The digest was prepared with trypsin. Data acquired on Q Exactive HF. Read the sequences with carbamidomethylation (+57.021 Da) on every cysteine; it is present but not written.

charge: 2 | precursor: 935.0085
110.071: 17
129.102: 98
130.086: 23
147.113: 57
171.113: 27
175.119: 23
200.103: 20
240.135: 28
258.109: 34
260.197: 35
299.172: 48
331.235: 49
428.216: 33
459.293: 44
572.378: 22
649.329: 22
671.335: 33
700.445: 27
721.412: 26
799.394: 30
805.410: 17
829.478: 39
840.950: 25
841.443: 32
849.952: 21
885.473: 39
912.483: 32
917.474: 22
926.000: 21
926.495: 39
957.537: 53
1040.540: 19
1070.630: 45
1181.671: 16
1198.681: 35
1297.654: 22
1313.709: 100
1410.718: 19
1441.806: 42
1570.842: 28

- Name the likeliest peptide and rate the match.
  VAQEKDQLQEQLQALK 0.99

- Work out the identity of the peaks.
  1313.709 is y11, 129.102 is y1-18, 147.113 is y1, 957.537 is y8, 331.235 is y3, 299.172 is b3, 1070.630 is y9, 459.293 is y4, 1441.806 is y12, 926.495 is p-17^2+, 829.478 is y7, 885.473 is y15^2+, 1198.681 is y10, 260.197 is y2, 258.109 is int. QE, 671.335 is b6, 428.216 is b4, 912.483 is b8, 841.443 is y14-17^2+, 799.394 is b7, 1570.842 is y13, 700.445 is y6, 171.113 is b2, 721.412 is y12^2+, 840.950 is y14-18^2+, 130.086 is y1-17, 649.329 is b11^2+, 572.378 is y5, 1297.654 is b11, 849.952 is y14^2+, 926.000 is p-18^2+, 200.103 is int. AQ, 1040.540 is b9, 1410.718 is b12, 805.410 is b14^2+